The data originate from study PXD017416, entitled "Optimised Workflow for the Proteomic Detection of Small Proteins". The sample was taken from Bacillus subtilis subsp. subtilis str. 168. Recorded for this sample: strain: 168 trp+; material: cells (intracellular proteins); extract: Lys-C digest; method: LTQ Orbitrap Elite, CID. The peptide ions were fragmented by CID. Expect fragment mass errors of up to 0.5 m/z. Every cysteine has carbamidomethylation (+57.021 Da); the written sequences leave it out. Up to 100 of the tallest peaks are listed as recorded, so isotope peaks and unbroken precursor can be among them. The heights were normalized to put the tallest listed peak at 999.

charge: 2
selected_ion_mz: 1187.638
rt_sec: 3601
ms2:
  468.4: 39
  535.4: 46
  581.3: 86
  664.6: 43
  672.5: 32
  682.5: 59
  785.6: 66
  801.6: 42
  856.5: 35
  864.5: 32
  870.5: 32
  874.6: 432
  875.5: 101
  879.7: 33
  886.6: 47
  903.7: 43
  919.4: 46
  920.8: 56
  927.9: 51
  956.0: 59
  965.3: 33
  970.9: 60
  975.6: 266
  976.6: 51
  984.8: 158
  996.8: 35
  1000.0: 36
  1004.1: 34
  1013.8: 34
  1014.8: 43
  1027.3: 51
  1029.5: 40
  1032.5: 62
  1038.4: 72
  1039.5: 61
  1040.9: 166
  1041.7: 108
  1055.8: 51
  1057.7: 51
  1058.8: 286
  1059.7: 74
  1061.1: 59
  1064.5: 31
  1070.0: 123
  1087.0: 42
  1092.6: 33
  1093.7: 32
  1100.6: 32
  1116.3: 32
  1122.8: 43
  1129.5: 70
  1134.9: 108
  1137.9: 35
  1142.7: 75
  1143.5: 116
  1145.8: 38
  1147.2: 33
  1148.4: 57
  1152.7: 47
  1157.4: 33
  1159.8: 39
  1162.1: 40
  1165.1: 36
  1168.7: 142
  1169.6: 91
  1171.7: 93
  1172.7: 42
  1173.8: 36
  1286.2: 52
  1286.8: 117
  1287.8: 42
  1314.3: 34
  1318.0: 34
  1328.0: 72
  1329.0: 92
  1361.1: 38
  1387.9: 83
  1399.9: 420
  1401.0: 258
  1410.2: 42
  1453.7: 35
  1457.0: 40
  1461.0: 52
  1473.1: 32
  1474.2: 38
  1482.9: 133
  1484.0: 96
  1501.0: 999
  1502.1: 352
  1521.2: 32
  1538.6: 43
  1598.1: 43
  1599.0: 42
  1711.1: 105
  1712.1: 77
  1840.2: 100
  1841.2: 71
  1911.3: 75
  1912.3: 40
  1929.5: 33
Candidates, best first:
* LPLYGQELTRDITPIEAGIGFA - 0.99
Mods: none | Formula: C109H172N26O33 | Calculated mass: 2373.2580 Da | Matched intensity: 55% | Cleavages seen: 14 of 21 | Protein match: Aminomethyltransferase (gcvT, P54378) | Protein positions: 237-258 | Protein's organism: Bacillus subtilis | Observed mass: 2373.261 Da | Cleavage: one end was not made by the enzyme | Stretches of unproven order: L1-Q6, T9-R10, I19-G20
Interpreted peaks:
ion	m/z
b13	1501.0
y9	874.6
b12	1399.9
b13 13C	1502.1
y10	975.6
b12 13C	1401.0
b18^2+	984.8
b13-H2O	1482.9
b20^2+	1070.0
b11	1286.8
b21^2+	1143.5
b15	1711.1
y9 13C	875.5
b16	1840.2
b13-H2O 13C	1484.0
b10	1171.7
b15 13C	1712.1
b17	1911.3
b16 13C	1841.2
y14	1461.0
y10 13C	976.6
a8	886.6
y6	535.4
y7	664.6
b14	1598.1
b7	801.6
b14 13C	1599.0
b11 13C	1287.8
b10 13C	1172.7
b17 13C	1912.3
b6	672.5